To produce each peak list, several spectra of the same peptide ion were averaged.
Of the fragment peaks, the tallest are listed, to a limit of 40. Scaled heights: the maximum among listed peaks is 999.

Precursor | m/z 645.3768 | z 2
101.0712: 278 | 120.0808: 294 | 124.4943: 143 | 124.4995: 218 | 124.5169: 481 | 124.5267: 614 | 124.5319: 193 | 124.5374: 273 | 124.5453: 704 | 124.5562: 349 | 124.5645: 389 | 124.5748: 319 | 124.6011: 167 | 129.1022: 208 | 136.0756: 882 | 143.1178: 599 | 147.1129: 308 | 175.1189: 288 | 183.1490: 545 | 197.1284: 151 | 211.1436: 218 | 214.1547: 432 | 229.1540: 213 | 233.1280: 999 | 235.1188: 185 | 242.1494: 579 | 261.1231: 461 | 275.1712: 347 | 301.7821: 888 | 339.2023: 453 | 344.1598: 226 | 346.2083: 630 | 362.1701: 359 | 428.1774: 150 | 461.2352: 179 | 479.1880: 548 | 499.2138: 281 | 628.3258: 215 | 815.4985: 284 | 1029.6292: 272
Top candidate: PYTISGIQALVK [0.90]
Chemical formula: C60H100N14O17
Calculated monoisotopic mass: 1288.7391 Da
Intensity explained: 29%
Bonds covered: 4 of 11
Protein: L-cystine-binding protein TcyJ (tcyJ, P0AEM9)
Residues: 123-134
Taxon: Escherichia coli
Peak identities: 101.0712 is imm Q; 129.1022 is y1-H2O; 136.0756 is imm Y; 147.1129 is y1; 229.1540 is y2-NH3; 233.1280 is a2; 261.1231 is b2; 344.1598 is b3-H2O; 362.1701 is b3; 815.4985 is y8; 1029.6292 is y10

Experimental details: This one is from Escherichia coli. Fragmentation was done with HCD.